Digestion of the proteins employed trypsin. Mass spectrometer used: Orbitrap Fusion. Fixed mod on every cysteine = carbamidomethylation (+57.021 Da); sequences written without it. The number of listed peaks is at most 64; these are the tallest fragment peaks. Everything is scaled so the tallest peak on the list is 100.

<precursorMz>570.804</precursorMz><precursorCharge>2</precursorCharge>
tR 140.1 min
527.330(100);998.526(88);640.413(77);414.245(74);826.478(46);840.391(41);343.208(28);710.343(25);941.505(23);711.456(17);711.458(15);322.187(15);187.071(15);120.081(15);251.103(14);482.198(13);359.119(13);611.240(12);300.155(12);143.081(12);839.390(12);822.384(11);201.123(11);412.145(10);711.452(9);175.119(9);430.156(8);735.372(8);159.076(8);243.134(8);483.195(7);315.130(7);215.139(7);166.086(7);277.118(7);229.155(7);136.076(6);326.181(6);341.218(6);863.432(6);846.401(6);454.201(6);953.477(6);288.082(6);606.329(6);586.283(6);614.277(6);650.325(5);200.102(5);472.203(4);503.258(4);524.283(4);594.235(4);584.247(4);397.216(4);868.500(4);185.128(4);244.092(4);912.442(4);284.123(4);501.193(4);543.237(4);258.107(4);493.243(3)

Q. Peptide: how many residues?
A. Peptide length = 12 residues.

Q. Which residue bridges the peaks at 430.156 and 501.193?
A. A difference of 71.037 is observed; it matches alanine (A), residue mass 71.037.

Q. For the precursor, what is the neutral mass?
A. Result 1139.593 Da; calc: (m/z − 1.00728) × 2.

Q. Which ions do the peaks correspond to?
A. 527.330 [y_5+], 998.526 [y_10+], 640.413 [y_6+], 414.245 [y_4+], 826.478 [y_8+], 343.208 [y_3+], 941.505 [y_9+], 187.071 [int. DA], 359.119 [int. AGDD], 300.155 [int. DAL], 143.081 [b_2+], 412.145 [b_5-H2O+], 711.452 [y_7+], 175.119 [y_1+], 430.156 [b_5+], 159.076 [int. DA-CO], 315.130 [b_4+], 326.181 [y_3-NH3+], 288.082 [int. GDD], 586.283 [a_7+], 614.277 [b_7+], 200.102 [b_3+], 397.216 [y_4-NH3+], 185.128 [int. AL], 244.092 [int. AGD], 501.193 [b_6+]

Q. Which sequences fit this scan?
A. AAGDDALIAPAR (high, 99%)